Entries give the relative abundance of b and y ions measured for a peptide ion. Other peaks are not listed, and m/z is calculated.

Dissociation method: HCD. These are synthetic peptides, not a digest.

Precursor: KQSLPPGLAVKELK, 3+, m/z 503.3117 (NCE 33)
147.113 14 y1
257.161 7 b2
260.197 26 y2
277.668 6 b5(2+)
308.705 6 y5(2+)
326.195 1 b6(2+)
344.224 15 y6(2+)
354.706 7 b7(2+)
389.239 9 y3
400.766 6 y7(2+)
411.248 4 b8(2+)
429.276 4 y8(2+)
446.766 1 b9(2+)
457.277 63 b4
477.803 17 y9(2+)
517.334 33 y4
526.329 100 y10(2+)
554.330 14 b5
582.871 2 y11(2+)
616.403 25 y5
624.869 6 b12(2+)
626.387 3 y12(2+)
681.411 7 b13(2+)
687.440 43 y6
690.417 8 y13(2+)
708.404 44 b7
800.524 8 y7
821.488 9 b8
857.545 25 y8
892.525 6 b9
954.598 33 y9
991.594 4 b10
1051.651 17 y10

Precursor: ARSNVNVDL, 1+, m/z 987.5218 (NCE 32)
228.146 6 b2
315.178 4 b3
429.220 6 b4
528.289 2 b5
642.332 6 b6
741.400 8 b7
856.427 100 b8

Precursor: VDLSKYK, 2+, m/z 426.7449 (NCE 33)
147.113 23 y1
215.103 36 b2
310.176 43 y2
319.697 7 y5(2+)
377.211 8 y6(2+)
415.219 1 b4
438.271 24 y3
525.303 60 y4
638.387 63 y5
753.414 100 y6

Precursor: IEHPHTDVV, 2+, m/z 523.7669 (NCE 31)
118.086 16 y1
217.155 11 y2
243.134 20 b2
307.656 2 b5(2+)
358.180 4 b6(2+)
380.193 28 b3
402.704 7 y7(2+)
415.693 100 b7(2+)
465.227 16 b8(2+)
467.225 3 y8(2+)
614.305 7 b5
667.341 22 y6
715.352 3 b6
804.400 6 y7
830.379 40 b7
929.448 10 b8
933.442 5 y8

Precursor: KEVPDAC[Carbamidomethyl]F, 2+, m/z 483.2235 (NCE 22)
166.086 74 y1
258.145 2 b2
320.669 16 b6(2+)
326.117 30 y2
357.213 77 b3
397.154 4 y3
400.684 9 b7(2+)
454.266 2 b4
512.181 2 y4
569.293 14 b5
609.234 84 y5
640.330 66 b6
708.302 5 y6
800.361 100 b7

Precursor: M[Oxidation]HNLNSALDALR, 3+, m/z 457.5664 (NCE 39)
175.119 50 y1
285.102 37 b2
288.203 10 y2
313.639 4 b5(2+)
357.155 8 b6(2+)
359.240 90 y3
399.145 35 b3
474.267 100 y4
512.229 23 b4
587.351 70 y5
626.271 11 b5
658.388 12 y6
713.304 7 b6
745.420 9 y7
784.341 2 b7

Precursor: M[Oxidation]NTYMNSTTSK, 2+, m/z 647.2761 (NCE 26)
147.113 7 y1
234.145 15 y2
262.086 100 b2
335.193 13 y3
363.133 43 b3
384.681 1 y7(2+)
436.240 9 y4
466.213 3 y8(2+)
523.272 21 y5
526.197 10 b4
637.315 44 y6
657.237 4 b5
768.356 74 y7
931.419 99 y8
1032.467 72 y9
1146.510 16 y10

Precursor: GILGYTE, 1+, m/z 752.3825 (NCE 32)
148.060 11 y1
171.113 37 b2
249.108 100 y2
284.197 23 b3
341.218 50 b4
412.171 17 y3
469.193 4 y4
504.282 11 b5
582.277 13 y5
605.329 6 b6

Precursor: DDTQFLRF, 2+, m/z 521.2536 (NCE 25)
166.086 13 y1
231.061 33 b2
322.187 38 y2
332.109 16 b3
355.703 5 y5(2+)
406.227 29 y6(2+)
435.271 38 y3
438.714 6 b7(2+)
460.167 9 b4
582.340 100 y4
607.236 8 b5
710.398 44 y5
720.320 3 b6
811.446 30 y6
876.421 9 b7

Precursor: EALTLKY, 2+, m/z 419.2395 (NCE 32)
182.081 19 y1
201.087 16 b2
262.658 2 y4(2+)
310.176 100 y2
314.171 6 b3
319.200 2 y5(2+)
415.219 2 b4
423.260 24 y3
524.308 41 y4
637.392 10 y5
708.429 2 y6

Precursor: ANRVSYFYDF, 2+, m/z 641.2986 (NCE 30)
166.086 63 y1
281.113 78 y2
342.188 12 b3
346.180 1 b6(2+)
419.714 5 b7(2+)
441.257 9 b4
444.177 9 y3
528.289 18 b5
558.759 3 b9(2+)
591.245 2 y4
691.352 54 b6
838.421 100 b7
1001.484 55 b8
1116.511 53 b9

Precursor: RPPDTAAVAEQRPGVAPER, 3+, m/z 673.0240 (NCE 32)
175.119 60 y1
466.241 40 b4
505.281 100 y9(2+)
646.839 40 b12(2+)
725.394 60 y7
776.416 60 y15(2+)
808.929 20 b16(2+)
921.977 60 b18(2+)
930.982 60 y18(2+)
1008.511 40 b10

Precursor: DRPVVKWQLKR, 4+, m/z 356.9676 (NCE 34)
175.119 52 y1
208.653 3 y3(2+)
272.135 79 b2
272.682 2 y4(2+)
286.848 2 y6(3+)
303.214 32 y2
319.871 2 y7(3+)
365.722 34 y5(2+)
369.188 35 b3
385.245 6 y9(3+)
416.298 35 y3
429.769 75 y6(2+)
437.279 2 y10(3+)
468.257 100 b4
479.303 21 y7(2+)
528.837 5 y8(2+)
544.357 57 y4
567.325 15 b5
695.420 8 b6
730.436 79 y5
858.531 6 y6